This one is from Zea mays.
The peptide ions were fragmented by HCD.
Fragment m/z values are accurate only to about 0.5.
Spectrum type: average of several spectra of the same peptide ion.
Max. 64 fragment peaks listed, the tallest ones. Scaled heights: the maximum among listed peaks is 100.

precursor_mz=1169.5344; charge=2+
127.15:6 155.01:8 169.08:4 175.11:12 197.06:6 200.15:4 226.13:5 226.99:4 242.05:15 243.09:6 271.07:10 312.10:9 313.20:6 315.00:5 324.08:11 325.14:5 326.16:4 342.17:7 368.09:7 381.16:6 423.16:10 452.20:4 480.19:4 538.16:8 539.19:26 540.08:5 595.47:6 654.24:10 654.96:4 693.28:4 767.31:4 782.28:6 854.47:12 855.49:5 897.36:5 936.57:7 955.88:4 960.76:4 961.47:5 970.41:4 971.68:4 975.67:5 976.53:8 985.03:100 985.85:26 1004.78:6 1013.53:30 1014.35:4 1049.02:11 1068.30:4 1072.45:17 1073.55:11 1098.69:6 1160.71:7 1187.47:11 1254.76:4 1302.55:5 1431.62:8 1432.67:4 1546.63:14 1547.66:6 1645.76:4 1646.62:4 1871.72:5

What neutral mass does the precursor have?
By the relation M = (m/z − 1.00728) × 2, M is 2337.054 Da.

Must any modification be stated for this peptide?
No, nothing to report.

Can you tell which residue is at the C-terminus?
The residue is arginine (R).

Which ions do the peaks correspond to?
175.11 (y1 +R), 312.10 (y2 +H), 539.19 (y4 +NL), 654.24 (y5 +D), 767.31 (y6 +I), 854.47 (y7 +S), 1072.45 (y9 +SM), 1187.47 (y10 +D), 1302.55 (y11 +D), 1431.62 (y12 +E), 1546.63 (y13 +D), 1645.76 (y14 +V), 1871.72 (y16 +PE), 936.57 (y16++), 985.03 (y17++ +P), 1013.53 (y18++ +G), 1049.02 (y19++ +A), 242.05 (b3 +AAV), 693.28 (b8), 342.17 (a5), 540.08 (y4 isotope), 855.49 (y7 isotope), 1073.55 (y9 isotope), 1432.67 (y12 isotope), 1547.66 (y13 isotope), 1646.62 (y14 isotope)

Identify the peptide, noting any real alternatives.
AAVAGPPEVDEDDSMSIDNLHR
ID confidence: confident

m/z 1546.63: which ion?
mz=1546.63; ion=y13; description=the last 13 residues (DEDDSMSIDNLHR), charge 1+

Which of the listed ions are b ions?
b3 and b8.

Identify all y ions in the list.
y1, y2, y4, y5, y6, y7, y9, y10, y11, y12, y13, y14, y16, y17, y18 and y19.